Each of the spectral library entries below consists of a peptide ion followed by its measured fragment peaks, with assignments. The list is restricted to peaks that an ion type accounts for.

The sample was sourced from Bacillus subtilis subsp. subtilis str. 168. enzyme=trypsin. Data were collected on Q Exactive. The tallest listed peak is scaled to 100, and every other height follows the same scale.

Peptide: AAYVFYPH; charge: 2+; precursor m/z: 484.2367
110.072 35 immonium H
115.087 15 a2
120.081 20 immonium F
136.076 100 immonium Y
143.081 11 b2
156.077 24 y1
235.118 21 y2-H2O
235.144 22 internal YV-CO
253.129 62 y2
261.124 6 internal YP
263.138 4 internal YV
306.145 10 b3
416.192 3 y3
563.262 8 y4
Estimated confidence: very strong, 99%